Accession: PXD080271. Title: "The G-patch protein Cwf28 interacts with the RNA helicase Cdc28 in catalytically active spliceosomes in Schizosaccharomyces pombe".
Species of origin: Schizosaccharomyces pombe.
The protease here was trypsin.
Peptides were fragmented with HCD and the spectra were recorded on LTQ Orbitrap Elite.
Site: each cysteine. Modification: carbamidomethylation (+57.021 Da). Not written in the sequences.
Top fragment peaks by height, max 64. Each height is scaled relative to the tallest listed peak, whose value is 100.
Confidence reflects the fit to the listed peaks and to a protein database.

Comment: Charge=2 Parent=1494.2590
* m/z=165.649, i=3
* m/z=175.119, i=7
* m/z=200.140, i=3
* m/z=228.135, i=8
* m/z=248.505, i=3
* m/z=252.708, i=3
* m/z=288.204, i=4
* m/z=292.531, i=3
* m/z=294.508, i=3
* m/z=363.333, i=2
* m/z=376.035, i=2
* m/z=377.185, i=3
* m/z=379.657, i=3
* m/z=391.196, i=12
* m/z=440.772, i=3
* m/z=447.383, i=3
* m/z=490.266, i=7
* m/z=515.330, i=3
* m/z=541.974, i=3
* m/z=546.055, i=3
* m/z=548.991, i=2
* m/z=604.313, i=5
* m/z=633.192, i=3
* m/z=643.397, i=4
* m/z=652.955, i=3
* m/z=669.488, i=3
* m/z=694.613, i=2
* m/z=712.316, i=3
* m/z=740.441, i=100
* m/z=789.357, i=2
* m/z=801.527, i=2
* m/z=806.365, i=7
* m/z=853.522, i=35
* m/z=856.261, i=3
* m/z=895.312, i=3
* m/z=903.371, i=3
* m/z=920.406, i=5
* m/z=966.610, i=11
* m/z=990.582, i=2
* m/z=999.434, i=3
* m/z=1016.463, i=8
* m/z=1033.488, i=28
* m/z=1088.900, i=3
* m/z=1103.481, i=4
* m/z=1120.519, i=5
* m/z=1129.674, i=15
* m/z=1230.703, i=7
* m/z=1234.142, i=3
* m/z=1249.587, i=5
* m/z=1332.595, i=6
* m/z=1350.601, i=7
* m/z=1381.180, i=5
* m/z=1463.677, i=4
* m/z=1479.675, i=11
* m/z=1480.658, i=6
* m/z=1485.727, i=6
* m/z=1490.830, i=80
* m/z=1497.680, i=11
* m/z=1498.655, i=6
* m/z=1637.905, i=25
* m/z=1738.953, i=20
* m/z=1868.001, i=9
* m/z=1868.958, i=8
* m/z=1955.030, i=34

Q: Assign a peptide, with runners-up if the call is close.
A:
- NIYVNSDNISETFPYTYILPQNLLR [very strong]

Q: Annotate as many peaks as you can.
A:
175.12,y1
200.14,a2
228.14,b2
288.20,y2
377.19,YVN internal
391.20,b3
490.27,b4
515.33,y4
604.31,b5
643.40,y5
740.44,y6
789.36,b7-NH3
806.37,b7
853.52,y7
903.37,b8-NH3
920.41,b8
966.61,y8
1016.46,b9-NH3
1033.49,b9
1103.48,b10-NH3
1120.52,b10
1129.67,y9
1230.70,y10
1249.59,b11
1332.60,b12-H2O
1350.60,b12
1479.68,b13-H2O
1480.66,b13-NH3
1485.73,prec-NH3 2+
1490.83,y12
1497.68,b13
1637.91,y13
1738.95,y14
1868.00,y15
1955.03,y16

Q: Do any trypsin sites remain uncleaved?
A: No missed cleavages.

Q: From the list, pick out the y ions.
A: y1, y2, y4, y5, y6, y7, y8, y9, y10, y12, y13, y14, y15 and y16.

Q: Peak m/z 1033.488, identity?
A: The ion b9 accounts for m/z 1033.488: the first 9 residues (NIYVNSDNI), charge 1+.

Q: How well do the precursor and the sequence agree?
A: Expected m/z 1494.2611; deviation -1.4 ppm.